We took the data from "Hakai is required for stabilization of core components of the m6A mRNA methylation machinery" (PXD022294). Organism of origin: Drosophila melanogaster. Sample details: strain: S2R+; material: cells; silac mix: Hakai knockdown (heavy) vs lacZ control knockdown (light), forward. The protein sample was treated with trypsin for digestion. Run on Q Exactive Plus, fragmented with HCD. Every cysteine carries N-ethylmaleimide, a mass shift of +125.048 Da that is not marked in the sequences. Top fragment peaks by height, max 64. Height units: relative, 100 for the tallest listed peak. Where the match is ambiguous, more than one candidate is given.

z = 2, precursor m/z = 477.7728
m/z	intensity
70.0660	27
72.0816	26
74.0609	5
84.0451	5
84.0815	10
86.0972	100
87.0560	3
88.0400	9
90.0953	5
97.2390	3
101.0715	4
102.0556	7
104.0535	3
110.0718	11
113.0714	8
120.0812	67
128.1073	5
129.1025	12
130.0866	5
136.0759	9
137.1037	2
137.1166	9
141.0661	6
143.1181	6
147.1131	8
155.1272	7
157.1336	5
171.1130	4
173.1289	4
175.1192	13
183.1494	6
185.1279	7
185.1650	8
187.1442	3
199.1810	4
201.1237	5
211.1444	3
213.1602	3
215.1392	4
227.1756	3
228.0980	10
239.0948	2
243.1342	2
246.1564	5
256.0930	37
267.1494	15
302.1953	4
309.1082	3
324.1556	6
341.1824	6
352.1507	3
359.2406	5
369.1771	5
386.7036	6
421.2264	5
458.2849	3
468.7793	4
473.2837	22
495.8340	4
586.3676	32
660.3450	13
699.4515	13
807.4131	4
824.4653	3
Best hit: [Delta:H(2)C(2)]-NDLLNIAR (confidence 0.85)
Mods: an acetaldehyde adduct on the N-terminus
Theoretical neutral mass: 953.5294 Da
Matched intensity: 46%
Cleavages seen: 7 of 7
Source protein: T-complex protein 1 subunit beta (CCT2, Q9W392)
Explained peaks: imm. L/I 86.0972, imm. N 87.0560, imm. D 88.0400, a1 113.0714, b1 141.0661, IA-CO internal 157.1336, y1 175.1192, IA internal 185.1279, LL-CO internal 199.1810, LL internal 227.1756, a2 228.0980, y2 246.1564, b2 256.0930, a3 341.1824, b3-NH3 352.1507, y3 359.2406, b3 369.1771, y4 473.2837, y5 586.3676, y6 699.4515